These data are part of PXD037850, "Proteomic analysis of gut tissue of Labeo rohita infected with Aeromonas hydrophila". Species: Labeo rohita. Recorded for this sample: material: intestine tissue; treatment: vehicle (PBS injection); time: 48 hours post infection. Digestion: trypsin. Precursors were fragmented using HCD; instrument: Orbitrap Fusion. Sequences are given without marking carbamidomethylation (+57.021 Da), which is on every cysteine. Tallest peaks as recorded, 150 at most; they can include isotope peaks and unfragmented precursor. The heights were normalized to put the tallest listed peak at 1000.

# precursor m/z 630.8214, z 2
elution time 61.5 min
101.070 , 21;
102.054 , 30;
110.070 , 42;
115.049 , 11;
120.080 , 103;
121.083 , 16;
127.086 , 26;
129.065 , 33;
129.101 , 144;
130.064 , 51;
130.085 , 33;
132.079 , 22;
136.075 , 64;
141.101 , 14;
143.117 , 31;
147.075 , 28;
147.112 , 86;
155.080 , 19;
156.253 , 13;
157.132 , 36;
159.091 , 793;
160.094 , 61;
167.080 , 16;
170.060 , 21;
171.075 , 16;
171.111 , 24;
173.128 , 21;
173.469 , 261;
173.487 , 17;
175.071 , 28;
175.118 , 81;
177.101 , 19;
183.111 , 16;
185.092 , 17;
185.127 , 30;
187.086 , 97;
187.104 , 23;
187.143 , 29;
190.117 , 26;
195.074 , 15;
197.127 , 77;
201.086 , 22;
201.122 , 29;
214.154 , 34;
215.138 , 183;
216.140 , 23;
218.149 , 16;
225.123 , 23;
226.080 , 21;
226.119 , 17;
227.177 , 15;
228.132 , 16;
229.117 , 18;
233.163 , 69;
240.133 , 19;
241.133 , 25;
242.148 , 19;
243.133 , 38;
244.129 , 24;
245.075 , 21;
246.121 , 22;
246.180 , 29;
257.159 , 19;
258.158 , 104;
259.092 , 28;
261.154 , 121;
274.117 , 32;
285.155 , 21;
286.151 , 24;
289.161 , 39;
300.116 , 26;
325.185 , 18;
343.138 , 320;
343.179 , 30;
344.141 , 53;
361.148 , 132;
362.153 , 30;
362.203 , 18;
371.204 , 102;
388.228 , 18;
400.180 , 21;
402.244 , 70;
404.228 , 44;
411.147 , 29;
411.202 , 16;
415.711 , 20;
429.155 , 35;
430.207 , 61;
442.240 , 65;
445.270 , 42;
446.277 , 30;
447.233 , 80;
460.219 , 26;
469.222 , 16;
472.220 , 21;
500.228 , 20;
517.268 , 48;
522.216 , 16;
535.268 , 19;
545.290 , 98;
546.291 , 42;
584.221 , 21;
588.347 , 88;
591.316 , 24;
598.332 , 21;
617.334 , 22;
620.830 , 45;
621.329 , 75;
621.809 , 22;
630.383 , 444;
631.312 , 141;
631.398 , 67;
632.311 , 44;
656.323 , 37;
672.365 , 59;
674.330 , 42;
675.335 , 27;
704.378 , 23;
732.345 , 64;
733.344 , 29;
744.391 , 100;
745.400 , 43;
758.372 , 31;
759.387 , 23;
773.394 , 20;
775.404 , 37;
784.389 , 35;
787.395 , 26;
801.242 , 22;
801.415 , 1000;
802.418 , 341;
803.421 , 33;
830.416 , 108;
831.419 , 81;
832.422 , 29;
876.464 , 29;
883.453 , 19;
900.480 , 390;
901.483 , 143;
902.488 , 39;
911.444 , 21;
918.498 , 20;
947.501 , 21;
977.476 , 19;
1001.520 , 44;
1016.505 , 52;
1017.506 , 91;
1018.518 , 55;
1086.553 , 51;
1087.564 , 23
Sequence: SSWVGLNDINR, almost certain, 99%
Modifications: none; Chemical formula: C54H85N17O18; Theoretical neutral mass: 1259.6258 Da; Precursor error: +1.9 ppm; Intensity explained: 47%; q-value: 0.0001; Measured neutral mass: 1259.628 Da
Labelled peaks:
y7	801.415
imm. W	159.091
y8	900.480
y7+i	802.418
b3-H2O	343.138
y8+i	901.483
b3	361.148
int. WV-CO	258.158
y6	744.391
y1	175.118
y3	402.244
y8-NH3²⁺	442.240
int. SWVG	430.207
imm. W+i	160.094
b3-H2O+i	344.141
y9	1086.553
y4	517.268
y6+i	745.400
y8+2i	902.488
y2	289.161
y7-NH3	784.389
y7+2i	803.421
int. SW	274.117
int. GL-CO	143.117
b3+i	362.153
int. DI-CO	201.122
a2	147.075
b2	175.071
b4	460.219
int. WV	286.151
int. GL	171.111
y9+i	1087.564
int. SW-CO	246.121
p-H2O²⁺	621.809
int. GLN	285.155
int. GLND	400.180
y8-NH3	883.453
y9-NH3²⁺	535.268
int. DI	229.117
int. LN	228.132